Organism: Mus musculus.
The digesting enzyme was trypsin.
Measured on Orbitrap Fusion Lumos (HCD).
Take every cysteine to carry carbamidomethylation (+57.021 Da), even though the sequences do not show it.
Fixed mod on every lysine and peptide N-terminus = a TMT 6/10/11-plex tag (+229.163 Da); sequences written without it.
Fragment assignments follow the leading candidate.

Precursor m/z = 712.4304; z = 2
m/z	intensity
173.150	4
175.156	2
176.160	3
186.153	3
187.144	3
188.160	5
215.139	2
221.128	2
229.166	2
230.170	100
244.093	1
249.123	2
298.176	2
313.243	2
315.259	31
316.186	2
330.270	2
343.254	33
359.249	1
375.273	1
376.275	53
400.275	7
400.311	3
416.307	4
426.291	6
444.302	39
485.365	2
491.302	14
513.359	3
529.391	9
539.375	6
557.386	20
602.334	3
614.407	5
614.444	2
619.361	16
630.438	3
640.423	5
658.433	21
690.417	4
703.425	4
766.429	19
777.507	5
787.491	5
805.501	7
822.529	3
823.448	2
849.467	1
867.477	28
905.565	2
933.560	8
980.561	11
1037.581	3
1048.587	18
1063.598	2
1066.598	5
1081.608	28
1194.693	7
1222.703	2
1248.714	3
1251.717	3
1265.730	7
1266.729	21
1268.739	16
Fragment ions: 187.144 int. TI-CO | 215.139 int. TI | 221.128 int. TF-CO | 230.170 cleaved tag | 244.093 int. QD | 249.123 int. TF | 298.176 int. TIT-H2O | 315.259 a(1) | 316.186 int. TIT | 343.254 b(1) | 359.249 y(1)-NH3 | 376.275 y(1) | 416.307 a(2) | 426.291 b(2)-H2O | 444.302 b(2) | 491.302 y(2) | 529.391 a(3) | 539.375 b(3)-H2O | 557.386 b(3) | 602.334 y(3)-NH3 | 619.361 y(3) | 630.438 a(4) | 640.423 b(4)-H2O | 658.433 b(4) | 703.425 p-H2O++ | 766.429 y(4) | 777.507 a(5) | 787.491 b(5)-H2O | 805.501 b(5) | 849.467 y(5)-H2O | 867.477 y(5) | 905.565 a(6) | 933.560 b(6) | 980.561 y(6) | 1048.587 b(7) | 1063.598 y(7)-H2O | 1081.608 y(7)
Candidate peptides:
1. ITITFQDK | very high, 99%
Mods: only the fixed ones | Molecular formula: C60[13C]8H112N12[15N]2O18 | Precursor error: -1.8 ppm | Backbone bonds with an ion: 7 of 7 | Observed mass: 1422.846 Da | Residues the ladder does not order: none